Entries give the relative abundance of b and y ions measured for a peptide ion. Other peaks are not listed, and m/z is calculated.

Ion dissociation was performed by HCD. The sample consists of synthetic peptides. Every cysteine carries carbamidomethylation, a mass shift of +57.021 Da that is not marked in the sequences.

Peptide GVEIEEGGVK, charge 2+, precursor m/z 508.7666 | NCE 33
147.113 21.1 [y1];
157.097 68.2 [b2];
246.181 6.4 [y2];
286.140 28.1 [b3];
303.203 9.4 [y3];
309.658 1.7 [y6^2];
360.224 38.4 [y4];
399.224 1.3 [b4];
489.267 36.0 [y5];
618.309 77.7 [y6];
714.330 2.5 [b7];
731.393 70.4 [y7];
771.352 5.4 [b8];
860.436 100.0 [y8]

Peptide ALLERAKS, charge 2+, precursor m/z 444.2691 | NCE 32
106.050 2.0 [y1];
185.128 22.0 [b2];
234.145 2.0 [y2];
298.213 2.0 [b3];
305.182 1.0 [y3];
352.208 12.0 [y6^2];
408.751 10.0 [y7^2];
461.283 9.0 [y4];
583.356 4.0 [b5];
590.326 35.0 [y5];
654.393 2.0 [b6];
703.410 100.0 [y6];
782.488 2.0 [b7];
816.494 7.0 [y7]

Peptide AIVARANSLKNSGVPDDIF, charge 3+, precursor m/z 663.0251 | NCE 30
166.086 52.5 [y1];
185.128 11.2 [b2];
279.170 6.2 [y2];
284.197 5.0 [b3];
511.335 5.0 [b5];
569.838 2.5 [b11^2];
582.372 2.5 [b6];
606.277 12.5 [y5];
613.354 2.5 [b12^2];
641.865 2.5 [b13^2];
691.399 22.5 [b14^2];
696.415 10.0 [b7];
739.926 1.2 [b15^2];
783.447 7.5 [b8];
797.439 7.5 [b16^2];
854.952 100.0 [b17^2];
896.531 30.0 [b9];
901.973 3.8 [y17^2];
911.495 7.5 [b18^2];
1024.626 6.2 [b10];
1138.669 2.5 [b11];
1381.791 5.0 [b14]

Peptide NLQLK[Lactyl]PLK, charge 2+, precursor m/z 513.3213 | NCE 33
147.113 34.3 [y1];
228.134 26.6 [b2];
260.197 2.5 [y2];
356.193 15.1 [b3];
357.250 61.6 [y3];
399.758 16.4 [y6^2];
456.300 9.8 [y7^2];
669.393 2.7 [b5];
670.450 70.8 [y5];
798.508 100.0 [y6];
911.592 18.7 [y7]

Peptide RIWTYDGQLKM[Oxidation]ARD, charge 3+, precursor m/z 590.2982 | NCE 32
270.192 10.5 [b2];
290.146 5.3 [y2];
318.660 21.1 [y5^2];
361.183 21.1 [y3];
375.202 26.3 [y6^2];
418.208 5.3 [b6^2];
446.719 10.5 [b7^2];
456.272 21.1 [b3];
467.742 94.7 [y8^2];
508.218 47.4 [y4];
525.256 5.3 [y9^2];
557.319 52.6 [b4];
636.313 63.1 [y5];
720.383 31.6 [b5];
749.397 36.8 [y6];
835.410 100.0 [b6];
892.431 31.6 [b7];
934.477 5.3 [y8];
1020.490 52.6 [b8];
1133.574 15.8 [b9]

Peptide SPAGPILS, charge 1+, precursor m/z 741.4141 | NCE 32
185.092 23.0 [b2];
219.134 18.0 [y2];
256.129 23.0 [b3];
313.151 47.0 [b4];
332.218 2.0 [y3];
410.203 26.0 [b5];
429.271 65.0 [y4];
486.292 26.0 [y5];
523.287 100.0 [b6];
557.329 4.0 [y6];
636.372 71.0 [b7];
654.382 25.0 [y7]

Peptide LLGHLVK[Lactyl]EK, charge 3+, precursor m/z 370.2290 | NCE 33
147.113 27.2 [y1];
227.175 3.3 [b2];
276.155 30.0 [y2];
413.245 66.9 [y6^2];
421.256 21.9 [b4];
441.756 27.3 [y7^2];
476.271 100.0 [y3];
498.298 7.2 [y8^2];
534.340 1.4 [b5];
575.340 92.4 [y4];
688.424 98.9 [y5];
825.483 6.8 [y6];
882.504 10.7 [y7]

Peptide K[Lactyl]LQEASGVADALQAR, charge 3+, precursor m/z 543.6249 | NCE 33
175.119 45.3 [y1];
246.156 6.9 [y2];
286.158 100.0 [b4^2];
314.207 14.9 [b2];
337.185 5.3 [y6^2];
365.193 4.2 [b6^2];
442.266 9.1 [b3];
558.336 4.9 [y5];
642.346 5.8 [b5];
673.363 67.2 [y6];
900.490 54.7 [y9]

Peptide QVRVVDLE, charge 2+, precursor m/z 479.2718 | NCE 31
148.060 34.0 [y1];
261.145 9.0 [y2];
349.203 5.0 [b6^2];
582.372 8.0 [b5];
697.399 100.0 [b6];
730.409 11.0 [y6];
810.483 16.0 [b7]

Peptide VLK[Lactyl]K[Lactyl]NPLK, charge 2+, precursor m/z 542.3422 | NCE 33
147.113 24.3 [y1];
213.160 12.8 [b2];
260.197 3.4 [y2];
357.250 28.3 [y3];
413.276 11.9 [b3];
436.266 15.6 [y6^2];
471.293 18.0 [y4];
492.808 27.0 [y7^2];
613.392 1.8 [b4];
671.409 54.3 [y5];
727.435 4.2 [b5];
871.525 100.0 [y6];
984.609 26.6 [y7]